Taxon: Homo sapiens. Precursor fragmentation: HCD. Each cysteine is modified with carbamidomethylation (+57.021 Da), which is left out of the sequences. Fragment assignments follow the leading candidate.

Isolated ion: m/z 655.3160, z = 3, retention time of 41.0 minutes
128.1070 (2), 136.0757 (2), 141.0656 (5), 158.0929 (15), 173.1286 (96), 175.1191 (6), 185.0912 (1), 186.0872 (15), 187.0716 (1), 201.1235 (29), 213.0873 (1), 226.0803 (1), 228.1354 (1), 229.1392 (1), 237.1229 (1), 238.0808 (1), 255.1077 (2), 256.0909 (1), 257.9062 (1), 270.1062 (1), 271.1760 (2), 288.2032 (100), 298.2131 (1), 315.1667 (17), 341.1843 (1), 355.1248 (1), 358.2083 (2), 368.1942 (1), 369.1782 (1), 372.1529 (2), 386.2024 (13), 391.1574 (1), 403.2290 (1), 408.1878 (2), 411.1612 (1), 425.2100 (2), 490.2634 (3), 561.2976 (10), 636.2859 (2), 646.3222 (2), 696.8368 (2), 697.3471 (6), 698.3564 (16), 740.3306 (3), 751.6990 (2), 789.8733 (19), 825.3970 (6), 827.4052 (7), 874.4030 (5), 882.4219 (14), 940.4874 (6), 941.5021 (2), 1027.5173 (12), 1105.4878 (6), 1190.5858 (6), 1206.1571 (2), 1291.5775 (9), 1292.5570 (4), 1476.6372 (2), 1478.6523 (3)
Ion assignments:
175.1191  y1 +R
288.2032  y2 +L
403.2290  y3 +D
490.2634  y4 +S
561.2976  y5 +A
698.3564  y6 +H
827.4052  y7 +E
940.4874  y8 +L
1027.5173  y9 +S
1190.5858  y10 +Y
646.3222  y11++ +T
696.8368  y12++ +T
789.8733  y14++ +GE
825.3970  y15++ +A
882.4219  y16++ +N
201.1235  b2 +SL
315.1667  b3 +N
386.2024  b4 +A
158.0929  y1-NH3
271.1760  y2-NH3
237.1229  y4-NH3++
368.1942  b4-H2O
369.1782  b4-NH3
425.2100  b5-H2O
173.1286  a2
358.2083  a4
186.0872  NA internal
187.0716  GE internal
228.1354  LN internal
372.1529  NAGE internal
411.1612  HASD internal
136.0757  Y immonium
Proposed sequence: SLNAGETTYSLEHASDLR
Probability: 99%
Chemical formula: C82H130N24O32
Monoisotopic mass: 1962.9283 Da
Precursor error: -1.1 ppm
Explained intensity: 85%
Bond coverage: 15 of 17
Precursor neutral mass: 1962.926 Da